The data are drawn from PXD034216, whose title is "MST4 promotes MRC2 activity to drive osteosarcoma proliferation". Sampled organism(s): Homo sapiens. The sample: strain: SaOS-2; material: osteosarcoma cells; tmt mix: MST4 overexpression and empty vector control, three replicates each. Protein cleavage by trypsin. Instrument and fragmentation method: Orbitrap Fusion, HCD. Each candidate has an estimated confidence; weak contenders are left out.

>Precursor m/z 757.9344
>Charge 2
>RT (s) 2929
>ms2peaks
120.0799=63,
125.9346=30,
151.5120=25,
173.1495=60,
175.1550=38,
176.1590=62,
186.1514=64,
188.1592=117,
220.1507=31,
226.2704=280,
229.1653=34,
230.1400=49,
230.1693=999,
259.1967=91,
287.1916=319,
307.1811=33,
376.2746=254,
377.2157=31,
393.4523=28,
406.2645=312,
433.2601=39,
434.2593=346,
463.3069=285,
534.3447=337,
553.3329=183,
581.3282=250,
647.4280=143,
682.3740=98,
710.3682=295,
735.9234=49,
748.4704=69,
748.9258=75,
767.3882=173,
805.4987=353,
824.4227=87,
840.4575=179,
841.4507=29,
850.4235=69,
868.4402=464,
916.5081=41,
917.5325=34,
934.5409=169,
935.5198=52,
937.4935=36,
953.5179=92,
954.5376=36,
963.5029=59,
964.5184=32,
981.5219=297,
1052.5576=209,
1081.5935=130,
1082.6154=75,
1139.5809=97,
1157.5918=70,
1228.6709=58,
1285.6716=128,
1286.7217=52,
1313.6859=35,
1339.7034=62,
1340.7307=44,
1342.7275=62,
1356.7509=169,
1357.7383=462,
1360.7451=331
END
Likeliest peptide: (tmt)-GFFEGTIASK(tmt) [99%]
Mods: a TMT 6/10/11-plex tag on the N-terminus and a TMT 6/10/11-plex tag on K10 | Molecular formula: C65[13C]8H113N13[15N]2O19 | Theoretical neutral mass: 1513.8546 Da | Precursor mass error: -0.2 ppm | Cleavages seen: 9 of 9 | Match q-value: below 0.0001 | Species: Homo sapiens | Observed mass: 1513.854 Da | Order not shown by the fragments: none
Ions assigned: 120.08 imm F, 230.17 tag ion, 259.20 a1, 287.19 b1, 376.27 y1, 406.26 a2, 434.26 b2, 463.31 y2, 534.34 y3, 553.33 a3, 581.33 b3, 647.43 y4, 682.37 a4, 710.37 b4, 748.47 y5, 748.93 parent-H2O++, 767.39 b5, 805.50 y6, 850.42 b6-H2O, 868.44 b6, 934.54 y7, 963.50 b7-H2O, 981.52 b7, 1052.56 b8, 1081.59 y8, 1139.58 b9, 1228.67 y9